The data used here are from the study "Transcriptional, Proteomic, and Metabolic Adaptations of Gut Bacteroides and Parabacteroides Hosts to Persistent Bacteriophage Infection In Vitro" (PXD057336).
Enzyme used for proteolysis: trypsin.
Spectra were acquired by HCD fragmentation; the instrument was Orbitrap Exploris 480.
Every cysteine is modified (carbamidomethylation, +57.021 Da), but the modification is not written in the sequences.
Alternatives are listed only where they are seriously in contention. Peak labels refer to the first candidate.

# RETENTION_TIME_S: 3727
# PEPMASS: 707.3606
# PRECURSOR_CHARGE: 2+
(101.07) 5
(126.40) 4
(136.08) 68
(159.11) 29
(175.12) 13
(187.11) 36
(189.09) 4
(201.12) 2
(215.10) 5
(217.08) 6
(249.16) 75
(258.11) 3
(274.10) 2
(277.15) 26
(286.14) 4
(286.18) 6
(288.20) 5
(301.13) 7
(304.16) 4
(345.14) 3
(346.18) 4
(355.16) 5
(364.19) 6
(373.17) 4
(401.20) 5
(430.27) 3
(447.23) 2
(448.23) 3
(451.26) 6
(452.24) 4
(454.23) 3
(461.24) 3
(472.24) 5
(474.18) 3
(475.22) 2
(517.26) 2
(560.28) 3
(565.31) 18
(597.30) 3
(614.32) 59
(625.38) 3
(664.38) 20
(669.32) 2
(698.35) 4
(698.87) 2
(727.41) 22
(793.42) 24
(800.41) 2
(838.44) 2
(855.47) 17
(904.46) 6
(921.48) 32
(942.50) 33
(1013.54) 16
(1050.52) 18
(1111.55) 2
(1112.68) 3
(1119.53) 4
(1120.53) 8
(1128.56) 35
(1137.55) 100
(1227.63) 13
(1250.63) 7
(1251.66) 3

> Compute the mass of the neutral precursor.
It is 1412.707 Da, since (m/z − 1.00728) × 2 gives that value.

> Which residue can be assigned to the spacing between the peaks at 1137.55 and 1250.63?
The gap is 113.08, which matches leucine or isoleucine (L/I), residue mass 113.08.

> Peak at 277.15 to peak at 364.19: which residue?
The residue matching the gap of 87.04 is serine (S), residue mass 87.03.

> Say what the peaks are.
imm(Q) (101.07), imm(Y) (136.08), y1 (175.12), SE-CO internal (189.09), LS internal (201.12), SE internal (217.08), a2 (249.16), EQ internal (258.11), b2 (277.15), y2 (288.20), SEQ internal (345.14), b3-H2O (346.18), b3 (364.19), y3 (451.26), y7-H2O²⁺ (452.24), y7²⁺ (461.24), SEQE internal (474.18), b4-H2O (475.22), y9-H2O²⁺ (560.28), y4 (565.31), y5 (664.38), precursor-H2O²⁺ (698.35), y6 (793.42), y7-NH3 (904.46), y7 (921.48), y8 (1050.52), y9-H2O (1119.53), y9-NH3 (1120.53), y9 (1137.55), y10 (1250.63)

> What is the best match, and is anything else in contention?
1) YLSEQEVNYLR (prob. 90%)
Likely interfering peptide: SVVDASQLPNVER/2 at m/z 707.37, with b2 (187.11), b3 (286.18), y2 (304.16), b4 (401.20), b5 (472.24), y5 (614.32), y6 (727.41), b8 (800.41), y7 (855.47), y8 (942.50), y9 (1013.54), y10 (1128.56), y11 (1227.63)